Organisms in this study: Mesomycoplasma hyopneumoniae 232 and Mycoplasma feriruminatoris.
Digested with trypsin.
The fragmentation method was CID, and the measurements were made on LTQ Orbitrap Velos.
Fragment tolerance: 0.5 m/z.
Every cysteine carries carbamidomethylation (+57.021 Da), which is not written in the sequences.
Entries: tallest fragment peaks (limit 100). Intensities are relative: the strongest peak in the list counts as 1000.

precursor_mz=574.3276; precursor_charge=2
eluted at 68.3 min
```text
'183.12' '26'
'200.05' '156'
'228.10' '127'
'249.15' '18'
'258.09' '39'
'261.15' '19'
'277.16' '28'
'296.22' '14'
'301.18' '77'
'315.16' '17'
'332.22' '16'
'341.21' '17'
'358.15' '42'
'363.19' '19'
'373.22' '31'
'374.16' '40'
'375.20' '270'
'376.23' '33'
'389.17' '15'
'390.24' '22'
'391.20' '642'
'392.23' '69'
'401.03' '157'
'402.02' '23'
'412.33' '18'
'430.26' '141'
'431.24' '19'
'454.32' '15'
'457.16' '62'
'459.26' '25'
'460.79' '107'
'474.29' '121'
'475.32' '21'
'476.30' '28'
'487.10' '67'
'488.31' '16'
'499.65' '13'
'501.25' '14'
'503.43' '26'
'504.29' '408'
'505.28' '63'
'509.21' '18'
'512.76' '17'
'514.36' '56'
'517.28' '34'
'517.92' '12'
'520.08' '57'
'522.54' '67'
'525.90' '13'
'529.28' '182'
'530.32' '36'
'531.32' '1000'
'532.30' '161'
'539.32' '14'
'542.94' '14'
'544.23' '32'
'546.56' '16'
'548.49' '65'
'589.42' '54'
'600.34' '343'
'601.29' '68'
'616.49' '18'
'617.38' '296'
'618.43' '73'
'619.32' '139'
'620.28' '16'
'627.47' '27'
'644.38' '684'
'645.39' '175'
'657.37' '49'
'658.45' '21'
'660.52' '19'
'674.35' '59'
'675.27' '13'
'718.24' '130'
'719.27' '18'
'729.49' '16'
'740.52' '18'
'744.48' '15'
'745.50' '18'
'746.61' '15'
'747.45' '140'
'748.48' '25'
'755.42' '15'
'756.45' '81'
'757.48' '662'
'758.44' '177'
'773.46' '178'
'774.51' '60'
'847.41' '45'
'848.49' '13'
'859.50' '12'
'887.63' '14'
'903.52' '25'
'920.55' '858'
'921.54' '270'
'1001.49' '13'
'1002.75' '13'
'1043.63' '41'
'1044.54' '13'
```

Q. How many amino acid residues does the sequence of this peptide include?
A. It has 10 residues.

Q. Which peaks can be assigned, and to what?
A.
375.20 y3
474.29 y4
531.32 y5
644.38 y6
757.48 y7
920.55 y8
460.79 y8(2+)
517.28 y9(2+)
228.10 b2
391.20 b3
504.29 b4
617.38 b5
674.35 b6
773.46 b7
358.15 y3-NH3
457.16 y4-NH3
514.36 y5-NH3
903.52 y8-NH3
373.22 b3-H2O
374.16 b3-NH3
600.34 b5-NH3
657.37 b6-NH3
756.45 b7-NH3
200.05 a2
476.30 a4
589.42 a5
376.23 y3+i
392.23 b3+i
475.32 y4+i
505.28 b4+i
532.30 y5+i
601.29 b5-NH3+i
618.43 b5+i
645.39 y6+i
658.45 b6-NH3+i
675.27 b6+i
758.44 y7+i
774.51 b7+i
921.54 y8+i

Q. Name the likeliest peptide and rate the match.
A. NLYLIGVNNK [99%]

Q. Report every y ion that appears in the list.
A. y3, y4, y5, y6, y7, y8 and y9.

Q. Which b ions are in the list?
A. b2, b3, b4, b5, b6 and b7.

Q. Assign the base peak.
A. Ion: y5. m/z: 531.32. Corresponds to the last 5 residues (GVNNK), charge 1+.